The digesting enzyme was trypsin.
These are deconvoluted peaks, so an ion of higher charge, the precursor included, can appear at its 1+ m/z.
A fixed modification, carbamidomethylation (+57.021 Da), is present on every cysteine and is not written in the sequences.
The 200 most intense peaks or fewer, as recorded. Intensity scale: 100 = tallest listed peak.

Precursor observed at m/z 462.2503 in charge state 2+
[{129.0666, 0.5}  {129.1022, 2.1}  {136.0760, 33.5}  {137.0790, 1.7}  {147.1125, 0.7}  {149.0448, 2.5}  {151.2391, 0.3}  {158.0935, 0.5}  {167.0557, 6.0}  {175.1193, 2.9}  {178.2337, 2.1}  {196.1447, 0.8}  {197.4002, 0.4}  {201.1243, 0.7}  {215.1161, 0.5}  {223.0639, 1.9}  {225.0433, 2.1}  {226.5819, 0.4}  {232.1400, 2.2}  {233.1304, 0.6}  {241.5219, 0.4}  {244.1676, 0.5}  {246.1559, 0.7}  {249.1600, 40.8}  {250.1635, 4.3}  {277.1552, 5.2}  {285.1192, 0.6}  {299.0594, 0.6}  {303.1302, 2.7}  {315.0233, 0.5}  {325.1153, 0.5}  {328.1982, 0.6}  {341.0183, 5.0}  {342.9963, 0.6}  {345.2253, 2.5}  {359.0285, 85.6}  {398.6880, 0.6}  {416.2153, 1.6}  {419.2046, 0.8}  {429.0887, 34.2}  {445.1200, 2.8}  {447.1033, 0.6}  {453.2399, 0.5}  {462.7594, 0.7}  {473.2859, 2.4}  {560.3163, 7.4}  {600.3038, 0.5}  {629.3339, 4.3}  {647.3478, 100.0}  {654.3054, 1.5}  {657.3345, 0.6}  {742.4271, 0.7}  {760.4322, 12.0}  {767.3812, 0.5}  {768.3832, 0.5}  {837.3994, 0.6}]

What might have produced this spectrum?
1) YISSQIGR - confident, 99%

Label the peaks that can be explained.
* 175.1193 = y1
* 232.1400 = y2
* 345.2253 = y3
* 473.2859 = y4
* 560.3163 = y5
* 647.3478 = y6
* 760.4322 = y7
* 277.1552 = b2
* 158.0935 = y1-NH3
* 215.1161 = y2-NH3
* 328.1982 = y3-NH3
* 629.3339 = y6-H2O
* 742.4271 = y7-H2O
* 249.1600 = a2
* 201.1243 = internal-IS
* 285.1192 = internal-SSQ-H2O
* 303.1302 = internal-SSQ
* 416.2153 = internal-ISSQ
* 136.0760 = Y immonium
* 137.0790 = Y immonium M+1
* 250.1635 = a2 M+1

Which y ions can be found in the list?
y1, y2, y3, y4, y5, y6 and y7.